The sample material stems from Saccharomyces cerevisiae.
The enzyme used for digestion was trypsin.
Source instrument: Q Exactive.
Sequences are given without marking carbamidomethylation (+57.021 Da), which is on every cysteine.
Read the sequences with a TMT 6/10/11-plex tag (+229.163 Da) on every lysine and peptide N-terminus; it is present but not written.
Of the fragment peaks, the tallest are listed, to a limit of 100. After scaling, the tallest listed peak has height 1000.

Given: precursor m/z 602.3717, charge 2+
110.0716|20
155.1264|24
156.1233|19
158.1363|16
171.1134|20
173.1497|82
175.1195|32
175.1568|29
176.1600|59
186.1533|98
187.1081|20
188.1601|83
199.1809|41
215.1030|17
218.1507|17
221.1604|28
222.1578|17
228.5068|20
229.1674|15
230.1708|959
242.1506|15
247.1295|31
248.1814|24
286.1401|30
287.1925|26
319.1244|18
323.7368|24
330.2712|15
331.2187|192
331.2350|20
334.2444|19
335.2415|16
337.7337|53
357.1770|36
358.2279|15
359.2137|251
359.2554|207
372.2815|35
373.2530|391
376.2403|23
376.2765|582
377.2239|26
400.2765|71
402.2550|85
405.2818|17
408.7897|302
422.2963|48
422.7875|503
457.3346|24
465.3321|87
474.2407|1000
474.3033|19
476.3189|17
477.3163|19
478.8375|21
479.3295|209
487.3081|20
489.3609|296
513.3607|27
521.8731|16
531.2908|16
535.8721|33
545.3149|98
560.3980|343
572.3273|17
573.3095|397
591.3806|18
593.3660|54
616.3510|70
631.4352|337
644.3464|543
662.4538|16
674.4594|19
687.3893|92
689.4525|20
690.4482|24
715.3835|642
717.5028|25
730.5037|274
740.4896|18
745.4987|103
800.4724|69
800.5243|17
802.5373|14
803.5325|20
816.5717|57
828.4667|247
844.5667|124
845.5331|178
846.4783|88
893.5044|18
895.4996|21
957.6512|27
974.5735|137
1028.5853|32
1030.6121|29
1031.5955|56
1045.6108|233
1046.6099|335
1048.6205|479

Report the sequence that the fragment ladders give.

The precursor ion (m/z 602.3717, charge 2+) has a neutral mass of 1202.729 Da.

y-ion series, C-terminus onward, starting at 19.018 (water plus a proton):
y1 376.2765: +357.2587 = K(+229.16)
y2 489.3609: +113.0844 = L/I
y3 560.3980: +71.0371 = A
y4 631.4352: +71.0372 = A
y5 730.5037: +99.0685 = V
y6 845.5331: +115.0294 = D
From the final y ion to the full peptide (MH+): 358.20 = E with the terminal +229.16

In the b series, reading runs from the N-terminus and begins at a proton (1.007):
b1 359.2137: +358.2064 = E with the terminal +229.16
b2 474.2407: +115.0270 = D
b3 573.3095: +99.0688 = V
b4 644.3464: +71.0369 = A
b5 715.3835: +71.0371 = A
b6 828.4667: +113.0832 = L/I
Going from the last b ion to the whole peptide (MH+ minus water): 357.26 = K(+229.16)

The peptide matched here is EDVAALK; its mass is calculated as 1202.728 Da. Note that the steps do not separate L from I.

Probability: 0.99
Annotation:
y1 +K	376.2765
y2 +L	489.3609
y3 +A	560.3980
y4 +A	631.4352
y5 +V	730.5037
y6 +D	845.5331
b1 +E	359.2137
b2 +D	474.2407
b3 +V	573.3095
b4 +A	644.3464
b5 +A	715.3835
b6 +L	828.4667
a1	331.2187
a3	545.3149
a4	616.3510
a5	687.3893
a6	800.4724
precursor-H2O++	593.3660
internal VA	171.1134
internal DV-CO	187.1081
internal DV	215.1030
internal VAA	242.1506
internal DVA	286.1401
internal DVAA	357.1770
tag ion	230.1708